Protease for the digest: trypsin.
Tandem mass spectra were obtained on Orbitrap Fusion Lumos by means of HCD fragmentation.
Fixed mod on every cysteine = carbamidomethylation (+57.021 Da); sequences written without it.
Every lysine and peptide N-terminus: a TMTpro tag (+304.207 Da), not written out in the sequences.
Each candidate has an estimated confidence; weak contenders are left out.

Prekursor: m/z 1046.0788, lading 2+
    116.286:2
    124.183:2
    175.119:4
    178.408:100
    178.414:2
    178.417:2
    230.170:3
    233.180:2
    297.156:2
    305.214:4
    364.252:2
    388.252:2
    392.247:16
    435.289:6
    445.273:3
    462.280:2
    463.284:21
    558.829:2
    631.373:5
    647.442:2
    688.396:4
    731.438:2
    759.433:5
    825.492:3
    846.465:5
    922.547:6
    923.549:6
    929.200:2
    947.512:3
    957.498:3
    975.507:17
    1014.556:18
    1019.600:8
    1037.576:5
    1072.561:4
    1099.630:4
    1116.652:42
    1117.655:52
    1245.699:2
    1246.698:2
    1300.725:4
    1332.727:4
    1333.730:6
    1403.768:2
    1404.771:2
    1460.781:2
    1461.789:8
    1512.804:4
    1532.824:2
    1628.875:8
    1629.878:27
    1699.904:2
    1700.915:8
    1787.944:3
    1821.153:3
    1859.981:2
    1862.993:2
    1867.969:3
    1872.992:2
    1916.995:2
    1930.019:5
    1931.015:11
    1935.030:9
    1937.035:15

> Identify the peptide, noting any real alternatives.
SAPAGASEPPPPGGVGLGIR - 0.99

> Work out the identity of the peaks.
1117.66 (y12 isotope), 1116.65 (y12), 463.28 (b2), 975.51 (b8), 392.25 (b1), 1628.88 (y18), 1019.60 (y11), 1333.73 (y14 isotope), 435.29 (a2), 923.55 (y10 isotope), 922.55 (y10), 846.47 (b7), 631.37 (b4), 759.43 (b6), 1332.73 (y14), 1099.63 (y12-NH3), 1072.56 (b9), 688.40 (b5), 175.12 (y1), 305.21 (cleaved tag), 445.27 (b2-H2O), 947.51 (a8), 957.50 (b8-H2O), 825.49 (y9), 1699.90 (y19), 1246.70 (y13 isotope), 731.44 (a6), 1460.78 (y16), 364.25 (a1), 1404.77 (y15 isotope), 558.83 (y12(2+)), 1245.70 (y13), 1403.77 (y15), 297.16 (APAG internal)

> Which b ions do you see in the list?
b1, b2, b4, b5, b6, b7, b8 and b9.

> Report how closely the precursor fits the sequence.
Since the calculated m/z is 1046.0795, the error works out to -0.7 ppm.

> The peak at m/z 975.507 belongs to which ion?
m/z: 975.507 | Ion: b8 | Description: the first 8 residues (SAPAGASE), charge 1+

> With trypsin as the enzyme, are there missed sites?
No.